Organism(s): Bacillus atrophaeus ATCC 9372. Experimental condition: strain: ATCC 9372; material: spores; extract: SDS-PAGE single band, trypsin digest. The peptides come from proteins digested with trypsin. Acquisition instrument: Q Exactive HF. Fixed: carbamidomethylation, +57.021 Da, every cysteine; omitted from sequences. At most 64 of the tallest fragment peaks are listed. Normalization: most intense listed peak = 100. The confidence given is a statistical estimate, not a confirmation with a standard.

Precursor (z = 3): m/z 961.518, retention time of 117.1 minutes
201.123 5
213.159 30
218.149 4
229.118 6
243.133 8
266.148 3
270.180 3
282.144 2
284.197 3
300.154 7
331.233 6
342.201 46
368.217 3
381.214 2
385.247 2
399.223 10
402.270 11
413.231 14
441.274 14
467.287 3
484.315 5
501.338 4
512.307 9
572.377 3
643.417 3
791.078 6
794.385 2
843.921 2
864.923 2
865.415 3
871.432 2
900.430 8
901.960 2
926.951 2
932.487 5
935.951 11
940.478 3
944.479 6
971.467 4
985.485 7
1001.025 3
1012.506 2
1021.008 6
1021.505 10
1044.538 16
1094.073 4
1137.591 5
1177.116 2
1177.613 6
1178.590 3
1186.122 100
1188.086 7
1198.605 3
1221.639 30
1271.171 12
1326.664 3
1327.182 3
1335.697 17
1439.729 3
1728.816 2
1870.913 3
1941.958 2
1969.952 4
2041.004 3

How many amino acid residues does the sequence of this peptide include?
It contains 27 residues.

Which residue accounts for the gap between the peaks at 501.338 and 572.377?
The residue mass of alanine (A) is 71.037, which matches the gap of 71.039.

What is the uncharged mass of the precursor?
That works out to 2881.532 Da: (m/z − 1.00728) × 3.

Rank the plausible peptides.
VIEVAPSVSLSNELRDQICEAAVALAK - 99%

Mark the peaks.
y2-NH3 (201.12), b2 (213.16), y2 (218.15), int EV (229.12), int IE (243.13), int EVA-H2O (282.14), int VAL (284.20), int EVA (300.15), y3 (331.23), b3 (342.20), y4-NH3 (385.25), y4 (402.27), b4 (441.27), y5-NH3 (484.32), y5 (501.34), b5 (512.31), y6 (572.38), y7 (643.42), y9 (932.49), y17^2 (944.48), y18^2 (1001.03), y19^2 (1044.54), y20^2 (1094.07), y21^2 (1137.59), y22-H2O^2 (1177.12), y22-NH3^2 (1177.61), y22^2 (1186.12), y23^2 (1221.64), y24^2 (1271.17), y25-NH3^2 (1327.18), y25^2 (1335.70), y17-NH3 (1870.91)

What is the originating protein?
Pyruvate carboxylase (BATR1942_05205, A0ABM5LVT0), residues 244 to 270.

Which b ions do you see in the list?
b2, b3, b4 and b5.

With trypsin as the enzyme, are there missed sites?
Missed cleavages: 1; C-terminal to R15.